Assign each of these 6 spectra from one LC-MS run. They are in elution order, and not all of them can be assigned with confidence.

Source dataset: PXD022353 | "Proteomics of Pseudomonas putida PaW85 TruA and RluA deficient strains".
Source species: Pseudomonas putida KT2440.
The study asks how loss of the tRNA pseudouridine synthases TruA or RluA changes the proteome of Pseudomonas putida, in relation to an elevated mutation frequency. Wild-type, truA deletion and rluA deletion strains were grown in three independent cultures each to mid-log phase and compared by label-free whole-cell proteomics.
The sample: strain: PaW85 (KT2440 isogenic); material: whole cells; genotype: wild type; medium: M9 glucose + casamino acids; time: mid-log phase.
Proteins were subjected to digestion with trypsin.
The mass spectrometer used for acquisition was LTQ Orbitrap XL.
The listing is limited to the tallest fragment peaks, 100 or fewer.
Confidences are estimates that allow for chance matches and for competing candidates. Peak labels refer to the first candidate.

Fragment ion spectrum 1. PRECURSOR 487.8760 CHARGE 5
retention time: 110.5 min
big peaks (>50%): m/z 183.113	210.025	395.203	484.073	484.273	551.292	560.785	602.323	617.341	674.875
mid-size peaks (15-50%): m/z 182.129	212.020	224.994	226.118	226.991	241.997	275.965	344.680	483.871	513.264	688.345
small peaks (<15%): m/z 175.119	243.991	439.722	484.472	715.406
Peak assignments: 175.12 y1; 344.68 y6^2+; 395.20 y3; 483.87 parent-H2O^5+; 484.07 parent-NH3^5+; 484.27 parent-NH3^5+ iso1; 484.47 parent-NH3^5+ iso2; 513.26 y9^2+; 551.29 y5; 617.34 y16^3+; 674.88 y12^2+; 688.35 y6
Proposed peptide: QVIDKPFEKPLLHTVHGVGYR with an M+2 precursor
Match confidence: probable, 90%
Calculated mass: 2432.3328 Da | Bond coverage: 7 of 20

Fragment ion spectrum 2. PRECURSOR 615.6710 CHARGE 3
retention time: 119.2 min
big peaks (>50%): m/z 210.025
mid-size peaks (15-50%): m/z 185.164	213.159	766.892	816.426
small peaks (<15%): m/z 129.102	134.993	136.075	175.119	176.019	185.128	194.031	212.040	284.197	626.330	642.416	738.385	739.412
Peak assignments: 129.10 y1-H2O; 185.16 a2; 213.16 b2; 738.39 y13^2+; 766.89 y14^2+; 816.43 y15^2+
Proposed peptide: VLVGPFSNREQLTGAQK with an M+1 precursor
Match confidence: possible, 60%

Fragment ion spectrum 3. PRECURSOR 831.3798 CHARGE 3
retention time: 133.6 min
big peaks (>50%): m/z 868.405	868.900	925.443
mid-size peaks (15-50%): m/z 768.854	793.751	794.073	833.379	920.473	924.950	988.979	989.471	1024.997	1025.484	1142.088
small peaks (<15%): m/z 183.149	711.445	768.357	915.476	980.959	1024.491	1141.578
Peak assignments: 768.85 y13^2+; 833.38 y14^2+; 868.90 y15^2+; 925.44 y16^2+; 980.96 y17-NH3^2+; 989.47 y17^2+; 1025.00 y18^2+
Proposed peptide: EANEAQIAEGADDDRFPVYPQ[+0.9840]R
Match confidence: likely, 75%

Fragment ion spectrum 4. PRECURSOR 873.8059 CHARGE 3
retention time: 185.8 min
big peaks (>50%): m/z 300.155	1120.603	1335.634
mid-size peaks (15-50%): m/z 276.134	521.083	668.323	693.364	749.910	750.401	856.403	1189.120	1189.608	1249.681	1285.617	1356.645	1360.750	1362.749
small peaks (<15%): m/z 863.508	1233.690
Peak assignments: 693.36 b12^2+; 749.91 b13^2+; 750.40 y14^2+; 1120.60 y11; 1189.12 y22^2+; 1233.69 y12; 1362.75 y13
Proposed peptide: KIATYMLANLHELPFQTSASIAAK with an M+1 precursor
Match confidence: possible, 60%

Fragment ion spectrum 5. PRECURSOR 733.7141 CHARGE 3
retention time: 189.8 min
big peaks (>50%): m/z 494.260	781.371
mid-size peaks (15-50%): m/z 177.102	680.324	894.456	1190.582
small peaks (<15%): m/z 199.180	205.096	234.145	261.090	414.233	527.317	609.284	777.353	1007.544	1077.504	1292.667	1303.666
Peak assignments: 177.10 a2; 205.10 b2; 234.15 y2; 261.09 internal-ME; 414.23 internal-GLKN[+0.9840]; 494.26 y4; 609.28 y5; 680.32 y6; 777.35 b8; 781.37 y7; 894.46 y8; 1007.54 y9; 1077.50 b11; 1190.58 b12; 1292.67 y12; 1303.67 b13
Proposed peptide: GFMEAAGLKN[+0.9840]GLLITADPYSK with an M+2 precursor
Match confidence: probable, 90%
Calculated mass: 2196.1137 Da | Bond coverage: 11 of 20

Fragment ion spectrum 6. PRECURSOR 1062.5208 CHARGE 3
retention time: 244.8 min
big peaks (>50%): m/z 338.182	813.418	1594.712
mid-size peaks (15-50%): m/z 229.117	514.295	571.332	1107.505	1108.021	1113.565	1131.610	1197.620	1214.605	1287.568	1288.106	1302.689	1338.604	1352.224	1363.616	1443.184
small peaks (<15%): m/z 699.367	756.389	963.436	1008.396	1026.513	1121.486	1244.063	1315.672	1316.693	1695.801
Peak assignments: 514.30 y5; 699.37 y7; 756.39 y8; 813.42 y9; 1026.51 y11; 1113.57 y12; 1214.61 y13; 1315.67 y14
Proposed peptide: M[+15.9949]LEEQDFDLIEPVFFTTSNVGGQGPNVGK with an M+1 precursor
Match confidence: possible, 50%
Other possibilities: MLEEQDFDLIEP[+15.9949]VFFTTSNVGGQGPNVGK with an M+1 precursor, unlikely, 35%
Same sequence; the site is what is uncertain.